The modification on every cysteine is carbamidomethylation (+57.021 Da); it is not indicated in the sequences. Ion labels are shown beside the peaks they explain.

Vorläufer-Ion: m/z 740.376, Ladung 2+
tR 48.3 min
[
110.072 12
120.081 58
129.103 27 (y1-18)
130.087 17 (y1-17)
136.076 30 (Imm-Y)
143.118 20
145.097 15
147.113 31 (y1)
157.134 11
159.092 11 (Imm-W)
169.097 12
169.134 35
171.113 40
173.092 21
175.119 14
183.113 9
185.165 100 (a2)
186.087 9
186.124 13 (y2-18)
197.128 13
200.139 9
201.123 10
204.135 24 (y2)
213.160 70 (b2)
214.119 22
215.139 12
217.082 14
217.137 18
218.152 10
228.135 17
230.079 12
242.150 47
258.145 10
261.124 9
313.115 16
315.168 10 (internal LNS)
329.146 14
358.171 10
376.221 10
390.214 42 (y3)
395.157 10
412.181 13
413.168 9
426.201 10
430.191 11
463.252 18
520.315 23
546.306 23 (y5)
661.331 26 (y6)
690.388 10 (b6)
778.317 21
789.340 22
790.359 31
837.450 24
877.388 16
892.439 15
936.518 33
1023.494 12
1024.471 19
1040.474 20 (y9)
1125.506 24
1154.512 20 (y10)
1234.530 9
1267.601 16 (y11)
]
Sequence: VILNSYEN(+0.98)GVWGK (almost certain, 99%)
Mods: deamidation on N8
Elemental formula: C68H102N16O21
Bond coverage: 9 of 12
Observed mass: 1478.737 Da
Residues whose order the peaks leave open: V1-I2, S5-Y6, G9-V10

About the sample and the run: Protein digestion was performed with trypsin. The experiment used HCD for fragmentation.